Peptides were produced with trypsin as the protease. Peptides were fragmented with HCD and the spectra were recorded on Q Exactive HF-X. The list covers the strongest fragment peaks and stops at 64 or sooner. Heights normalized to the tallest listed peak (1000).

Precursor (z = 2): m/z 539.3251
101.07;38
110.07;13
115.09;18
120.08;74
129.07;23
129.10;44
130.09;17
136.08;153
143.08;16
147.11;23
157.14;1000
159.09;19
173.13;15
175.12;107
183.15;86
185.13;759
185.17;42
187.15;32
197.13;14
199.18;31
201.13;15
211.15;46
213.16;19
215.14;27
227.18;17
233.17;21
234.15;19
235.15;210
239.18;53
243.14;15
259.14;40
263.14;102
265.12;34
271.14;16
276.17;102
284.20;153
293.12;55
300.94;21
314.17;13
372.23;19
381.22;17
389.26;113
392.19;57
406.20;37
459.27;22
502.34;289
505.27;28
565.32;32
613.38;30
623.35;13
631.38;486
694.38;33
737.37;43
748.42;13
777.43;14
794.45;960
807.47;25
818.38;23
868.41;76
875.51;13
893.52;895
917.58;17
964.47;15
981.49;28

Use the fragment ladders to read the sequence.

The precursor m/z of 539.3251 at charge 2+ translates to a neutral mass of 1076.636 Da.

y series from the C-terminal end, starting value H2O + H+ (19.018):
y1 175.12: +156.10 = R
y2 276.17: +101.05 = T
y3 389.26: +113.09 = L/I
y4 502.34: +113.08 = L/I
y5 631.38: +129.04 = E
y6 794.45: +163.07 = Y
y7 893.52: +99.07 = V
Intact peptide (MH+) less the final y ion: 184.12 = a gap consistent with A + L/I

Stepping through the b ions from the N-terminus, beginning from a proton (1.007):
b2 185.13: +184.12 = a gap consistent with A + L/I
b3 284.20: +99.07 = V

These steps get as far as <gap 184.12>VYELLTR, leaving the gaps open. Mass does not tell L from I, so L stands for either.

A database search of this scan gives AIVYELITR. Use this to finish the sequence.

AI weighs 184.121, for the gap of 184.12.
Total: 1076.623 Da calculated, 1076.636 Da from the precursor.

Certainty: high, 99%
Ion assignments:
157.14 → a2
794.45 → y6
893.52 → y7
185.13 → b2
631.38 → y5
502.34 → y4
235.15 → int. VY-CO
136.08 → imm Y
284.20 → b3
389.26 → y3
175.12 → y1
263.14 → int. VY
276.17 → y2
392.19 → int. VYE
293.12 → int. YE
185.17 → int. IV-CO
259.14 → y2-NH3
406.20 → int. YEL
265.12 → int. YE-CO
187.15 → int. IT-CO
199.18 → int. LI-CO
613.38 → y5-H2O
505.27 → int. IVYE
215.14 → int. IT
213.16 → int. IV
372.23 → y3-NH3
227.18 → int. LI
243.14 → int. EL
777.43 → y6-NH3
197.13 → int. IT-H2O
875.51 → y7-H2O
Probably co-isolated: AAQLAEIFSK, charge 2, m/z 539.31; its peaks: b2 143.08, y1 147.11, y2 234.15, b3 271.14, y3 381.22, y5 623.35, y6 694.38, y7 807.47